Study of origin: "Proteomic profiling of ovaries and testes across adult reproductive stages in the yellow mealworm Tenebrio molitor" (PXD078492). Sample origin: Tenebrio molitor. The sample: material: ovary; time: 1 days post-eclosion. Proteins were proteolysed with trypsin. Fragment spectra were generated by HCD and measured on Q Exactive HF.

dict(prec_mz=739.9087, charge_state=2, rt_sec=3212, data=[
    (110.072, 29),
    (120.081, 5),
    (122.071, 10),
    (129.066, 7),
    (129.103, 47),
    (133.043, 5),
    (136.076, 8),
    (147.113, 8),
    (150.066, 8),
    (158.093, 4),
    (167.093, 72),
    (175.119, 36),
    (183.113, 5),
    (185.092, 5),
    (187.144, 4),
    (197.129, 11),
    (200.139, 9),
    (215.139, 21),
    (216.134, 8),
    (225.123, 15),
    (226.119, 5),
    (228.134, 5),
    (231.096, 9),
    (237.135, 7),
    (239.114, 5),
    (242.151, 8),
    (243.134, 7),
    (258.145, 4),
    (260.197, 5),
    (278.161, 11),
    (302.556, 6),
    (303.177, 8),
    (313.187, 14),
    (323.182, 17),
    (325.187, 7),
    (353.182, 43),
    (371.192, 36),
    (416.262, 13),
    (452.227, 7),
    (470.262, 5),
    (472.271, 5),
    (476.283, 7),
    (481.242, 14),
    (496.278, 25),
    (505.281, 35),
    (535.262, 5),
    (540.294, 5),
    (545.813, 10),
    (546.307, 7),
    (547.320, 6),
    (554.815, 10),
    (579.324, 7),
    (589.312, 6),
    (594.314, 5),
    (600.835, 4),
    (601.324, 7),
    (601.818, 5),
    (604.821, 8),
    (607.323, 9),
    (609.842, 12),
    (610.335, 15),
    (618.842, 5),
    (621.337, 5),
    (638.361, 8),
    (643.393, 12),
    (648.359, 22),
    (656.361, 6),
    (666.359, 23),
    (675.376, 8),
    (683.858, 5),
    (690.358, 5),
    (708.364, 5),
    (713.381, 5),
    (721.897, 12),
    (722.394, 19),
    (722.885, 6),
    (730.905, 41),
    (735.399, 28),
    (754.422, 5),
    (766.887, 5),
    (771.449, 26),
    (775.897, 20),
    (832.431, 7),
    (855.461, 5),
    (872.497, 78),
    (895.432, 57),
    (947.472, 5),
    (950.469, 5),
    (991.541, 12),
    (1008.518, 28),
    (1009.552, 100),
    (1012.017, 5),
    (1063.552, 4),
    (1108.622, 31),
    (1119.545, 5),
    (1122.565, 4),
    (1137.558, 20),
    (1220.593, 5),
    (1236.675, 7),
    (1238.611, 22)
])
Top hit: ELQVHTQNILQR, very high
Modified residues: none
Chemical formula: C63H107N21O20
Precursor mass error: +1.8 ppm
Explained intensity: 51%
Bond coverage: 10 of 11
Protein match: GDP-Man:Man(3)GlcNAc(2)-PP-Dol alpha-1,2-mannosyltransferase (GEV33_013548, A0A8J6L7W3)
Protein positions: 1883-1894
Stretches of unproven order: E1-L2
What each peak is: 175.119 [y1], 303.177 [y2], 416.262 [y3], 643.393 [y5], 771.449 [y6], 872.497 [y7], 1009.552 [y8], 505.281 [y8^2+], 1108.622 [y9], 554.815 [y9^2+], 1236.675 [y10], 618.842 [y10^2+], 243.134 [b2], 371.192 [b3], 470.262 [b4], 607.323 [b5], 708.364 [b6], 950.469 [b8], 1063.552 [b9], 158.093 [y1-NH3], 754.422 [y6-NH3], 855.461 [y7-NH3], 991.541 [y8-H2O], 496.278 [y8-H2O^2+], 545.813 [y9-H2O^2+], 546.307 [y9-NH3^2+], 609.842 [y10-H2O^2+], 610.335 [y10-NH3^2+], 225.123 [b2-H2O], 353.182 [b3-H2O], 589.312 [b5-H2O], 690.358 [b6-H2O], 215.139 [a2], 579.324 [a5], 730.905 [prec-H2O^2+], 200.139 [int QV-CO], 228.134 [int QV], 237.135 [int VH], 239.114 [int HT], 242.151 [int LQ], 110.072 [H immonium]